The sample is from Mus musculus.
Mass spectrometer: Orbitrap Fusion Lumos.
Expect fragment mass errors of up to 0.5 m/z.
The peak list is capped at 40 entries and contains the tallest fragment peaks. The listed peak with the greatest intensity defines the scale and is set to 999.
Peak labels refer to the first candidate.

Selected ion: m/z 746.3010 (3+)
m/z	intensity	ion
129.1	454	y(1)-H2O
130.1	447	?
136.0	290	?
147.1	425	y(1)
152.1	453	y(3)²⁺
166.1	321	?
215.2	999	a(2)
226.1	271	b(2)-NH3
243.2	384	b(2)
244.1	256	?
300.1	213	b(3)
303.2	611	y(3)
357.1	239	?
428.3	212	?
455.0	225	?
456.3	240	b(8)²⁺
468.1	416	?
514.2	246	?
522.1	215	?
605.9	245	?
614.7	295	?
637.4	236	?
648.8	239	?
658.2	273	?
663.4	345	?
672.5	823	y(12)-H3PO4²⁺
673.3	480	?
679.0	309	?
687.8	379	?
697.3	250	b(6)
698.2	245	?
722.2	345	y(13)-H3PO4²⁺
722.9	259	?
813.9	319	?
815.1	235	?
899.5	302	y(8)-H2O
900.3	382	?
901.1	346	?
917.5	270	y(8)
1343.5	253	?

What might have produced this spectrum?
1) LEGDS(ph)DVDS(ph)ELEDRVDGVK (99%)

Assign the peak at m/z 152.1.
The peak at m/z 152.1 comes from y(3)²⁺, that is, the last 3 residues (GVK), charge 2+.

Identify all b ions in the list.
b2, b3, b6 and b8.